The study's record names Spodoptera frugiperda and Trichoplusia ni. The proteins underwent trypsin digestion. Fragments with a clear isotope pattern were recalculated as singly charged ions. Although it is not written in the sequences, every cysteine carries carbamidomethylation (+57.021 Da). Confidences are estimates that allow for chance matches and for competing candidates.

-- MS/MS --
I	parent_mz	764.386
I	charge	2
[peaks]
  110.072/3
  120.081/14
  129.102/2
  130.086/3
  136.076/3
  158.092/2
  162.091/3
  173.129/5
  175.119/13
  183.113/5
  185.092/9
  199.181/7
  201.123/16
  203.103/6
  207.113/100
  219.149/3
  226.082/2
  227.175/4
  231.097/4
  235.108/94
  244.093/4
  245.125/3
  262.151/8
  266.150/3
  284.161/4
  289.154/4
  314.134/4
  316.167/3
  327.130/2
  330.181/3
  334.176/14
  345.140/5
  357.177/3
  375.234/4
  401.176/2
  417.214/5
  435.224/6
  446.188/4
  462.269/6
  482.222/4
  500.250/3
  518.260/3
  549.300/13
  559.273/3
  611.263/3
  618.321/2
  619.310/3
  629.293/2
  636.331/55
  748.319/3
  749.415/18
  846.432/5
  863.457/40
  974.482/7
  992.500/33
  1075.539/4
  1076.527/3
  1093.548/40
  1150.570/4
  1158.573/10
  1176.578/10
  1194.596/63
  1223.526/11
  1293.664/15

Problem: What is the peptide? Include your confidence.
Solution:
1) SFVTTENISSSLSR, 99%

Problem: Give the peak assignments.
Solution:
mz,ion
175.119,y_1 +R
262.151,y_2 +S
375.234,y_3 +L
462.269,y_4 +S
549.300,y_5 +S
636.331,y_6 +S
749.415,y_7 +I
863.457,y_8 +N
992.500,y_9 +E
1093.548,y_10 +T
1194.596,y_11 +T
1293.664,y_12 +V
235.108,b_2 +SF
334.176,b_3 +V
435.224,b_4 +T
158.092,y_1-NH3
245.125,y_2-NH3
618.321,y_6-H2O
619.310,y_6-NH3
846.432,y_8-NH3
974.482,y_9-H2O
1075.539,y_10-H2O
1076.527,y_10-NH3
1176.578,y_11-H2O
316.167,b_3-H2O
417.214,b_4-H2O
518.260,b_5-H2O
207.113,a_2
173.129,int VT-CO
183.113,int VT-H2O
185.092,int TT-H2O
201.123,int VT
203.103,int TT
226.082,int EN-H2O
231.097,int TE
244.093,int EN
327.130,int TEN-H2O
345.140,int TEN
357.177,int ENI
446.188,int TTEN
120.081,imm. F

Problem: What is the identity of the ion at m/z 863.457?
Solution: Peak m/z 863.457 -> y_8: the last 8 residues (NISSSLSR), charge 1+.

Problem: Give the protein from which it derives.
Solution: Uncharacterized protein LOC126910757 (LOC126910757, A0A9R0EUQ6, Spodoptera frugiperda), residues 316 to 329; it is shared, with other genes numbering 5.

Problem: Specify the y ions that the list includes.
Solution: y1, y2, y3, y4, y5, y6, y7, y8, y9, y10, y11 and y12.

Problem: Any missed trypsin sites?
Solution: No missed sites.